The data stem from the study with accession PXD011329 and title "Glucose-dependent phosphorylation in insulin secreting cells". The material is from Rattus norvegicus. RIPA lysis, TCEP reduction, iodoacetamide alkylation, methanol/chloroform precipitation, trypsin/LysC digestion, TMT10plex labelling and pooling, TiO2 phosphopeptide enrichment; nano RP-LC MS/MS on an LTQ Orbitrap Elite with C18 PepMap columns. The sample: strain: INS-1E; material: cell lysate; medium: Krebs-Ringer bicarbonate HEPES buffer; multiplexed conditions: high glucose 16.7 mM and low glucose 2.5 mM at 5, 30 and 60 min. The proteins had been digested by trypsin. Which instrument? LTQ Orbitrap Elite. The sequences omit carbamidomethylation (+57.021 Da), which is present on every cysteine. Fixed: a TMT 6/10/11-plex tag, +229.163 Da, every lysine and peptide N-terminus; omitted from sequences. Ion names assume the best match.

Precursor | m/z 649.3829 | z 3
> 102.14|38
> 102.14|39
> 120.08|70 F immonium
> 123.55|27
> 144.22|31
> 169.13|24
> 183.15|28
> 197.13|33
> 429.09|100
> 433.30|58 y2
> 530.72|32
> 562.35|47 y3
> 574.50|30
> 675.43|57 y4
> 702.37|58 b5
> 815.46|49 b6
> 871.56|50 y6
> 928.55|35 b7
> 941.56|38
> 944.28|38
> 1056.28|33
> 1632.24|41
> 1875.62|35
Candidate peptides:
1. DNVGSLLFPVIEGK 90%
Modifications: only the fixed ones
Bonds covered: 7 of 13
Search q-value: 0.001
Source protein: Similar to GPI7 (Predicted) (Pigg, A6KPG3)
Species: Rattus norvegicus
Observed mass: 1945.127 Da
Residues the ladder does not order: D1-S5, P9-V10, G13-K14